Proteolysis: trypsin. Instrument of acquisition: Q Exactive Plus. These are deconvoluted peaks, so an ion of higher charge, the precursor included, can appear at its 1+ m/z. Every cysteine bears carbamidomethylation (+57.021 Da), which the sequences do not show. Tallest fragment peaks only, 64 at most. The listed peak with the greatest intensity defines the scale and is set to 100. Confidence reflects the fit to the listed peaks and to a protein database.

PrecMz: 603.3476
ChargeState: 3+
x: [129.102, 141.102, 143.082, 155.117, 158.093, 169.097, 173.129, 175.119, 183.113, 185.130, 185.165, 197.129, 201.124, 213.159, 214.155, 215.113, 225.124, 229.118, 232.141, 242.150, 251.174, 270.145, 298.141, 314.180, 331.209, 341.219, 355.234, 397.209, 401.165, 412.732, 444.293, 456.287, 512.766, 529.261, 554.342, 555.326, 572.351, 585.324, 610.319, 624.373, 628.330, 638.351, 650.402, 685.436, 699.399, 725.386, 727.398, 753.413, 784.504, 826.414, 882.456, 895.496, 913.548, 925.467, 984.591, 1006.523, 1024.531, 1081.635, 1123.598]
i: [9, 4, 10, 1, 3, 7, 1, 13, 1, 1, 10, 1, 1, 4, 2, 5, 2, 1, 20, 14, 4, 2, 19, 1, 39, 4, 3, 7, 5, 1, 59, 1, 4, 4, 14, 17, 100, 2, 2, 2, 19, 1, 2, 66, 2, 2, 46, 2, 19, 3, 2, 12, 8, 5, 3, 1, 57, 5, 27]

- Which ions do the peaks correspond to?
  int. PA-CO: 141.102
b2: 143.082
y1-NH3: 158.093
int. PA: 169.097
y1: 175.119
int. VI-CO: 185.165
int. VP: 197.129
int. EV-CO: 201.124
int. VI: 213.159
int. IQ-CO: 214.155
y2-NH3: 215.113
int. EV: 229.118
y2: 232.141
int. IQ: 242.150
int. PAE: 298.141
y3-NH3: 314.180
y3: 331.209
int. VIQ: 341.219
int. IQI: 355.234
int. VPAE: 397.209
b4: 401.165
b8++: 412.732
y4: 444.293
b10++: 512.766
b5: 529.261
y5-NH3: 555.326
y5: 572.351
b6-H2O: 610.319
b6: 628.330
int. PAEVIQ: 638.351
y6: 685.436
a7: 699.399
b7: 727.398
y7: 784.504
b9: 895.496
y8: 913.548
y9: 984.591
b10-H2O: 1006.523
b10: 1024.531
y10: 1081.635
b11: 1123.598

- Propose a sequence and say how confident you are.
  1. AAEEKVVPAEVIQIVGR, secure, 99%

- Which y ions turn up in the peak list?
  y1, y2, y3, y4, y5, y6, y7, y8, y9 and y10.

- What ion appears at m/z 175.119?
  The ion y1 gives the peak at m/z 175.119; it corresponds to the last residue (R), charge 1+.

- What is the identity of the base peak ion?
  Ion: y5. m/z: 572.351. Corresponds to the last 5 residues (QIVGR), charge 1+.